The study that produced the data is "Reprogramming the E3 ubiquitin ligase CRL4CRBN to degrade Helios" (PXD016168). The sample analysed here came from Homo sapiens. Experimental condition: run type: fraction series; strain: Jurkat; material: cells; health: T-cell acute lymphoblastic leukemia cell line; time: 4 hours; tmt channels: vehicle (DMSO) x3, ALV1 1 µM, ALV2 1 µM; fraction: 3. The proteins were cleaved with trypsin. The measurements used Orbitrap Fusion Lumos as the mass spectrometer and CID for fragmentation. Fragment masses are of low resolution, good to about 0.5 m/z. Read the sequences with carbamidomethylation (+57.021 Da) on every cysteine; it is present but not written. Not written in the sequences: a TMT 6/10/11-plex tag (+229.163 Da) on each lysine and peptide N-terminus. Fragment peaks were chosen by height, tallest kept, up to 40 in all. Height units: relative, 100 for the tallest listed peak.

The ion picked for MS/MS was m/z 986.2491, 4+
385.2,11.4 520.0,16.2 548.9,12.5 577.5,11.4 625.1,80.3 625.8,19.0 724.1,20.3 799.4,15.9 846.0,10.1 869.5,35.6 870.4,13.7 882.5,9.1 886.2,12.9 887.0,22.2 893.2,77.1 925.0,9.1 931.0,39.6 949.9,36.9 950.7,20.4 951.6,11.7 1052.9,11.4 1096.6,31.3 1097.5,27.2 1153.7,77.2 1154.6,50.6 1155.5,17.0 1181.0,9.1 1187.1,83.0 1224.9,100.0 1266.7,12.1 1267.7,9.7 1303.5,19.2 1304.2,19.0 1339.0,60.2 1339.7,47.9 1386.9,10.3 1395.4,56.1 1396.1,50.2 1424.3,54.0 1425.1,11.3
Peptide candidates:
- LSQQHSQPLPTGPGLEGFEEDGAALGPEAGEEVLPR (highly likely)
PTMs: only the fixed ones
Precursor error: +0.7 ppm
Bond coverage: 11 of 35
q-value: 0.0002
Source protein: Bromodomain-containing protein 1 (BRD1, O95696)
Species: Homo sapiens
Residues whose order the peaks leave open: L1-Q7, P8-L9, P10-T11, G12-L15, E16-F18, E19-A23, P27-A29, G30-V33, L34-R36
Fragment assignments:
* 385.2 = y3
* 799.4 = y7
* 1096.6 = y10
* 548.9 = y10²⁺
* 1153.7 = y11
* 577.5 = y11²⁺
* 1266.7 = y12
* 520.0 = b7²⁺
* 625.1 = b9²⁺
* 724.1 = b11²⁺
* 886.2 = b15²⁺
* 1052.9 = b18²⁺
* 1303.5 = b23²⁺
* 1339.0 = b24²⁺
* 1395.4 = b25²⁺
* 882.5 = a6
* 1097.5 = y10+i
* 1154.6 = y11+i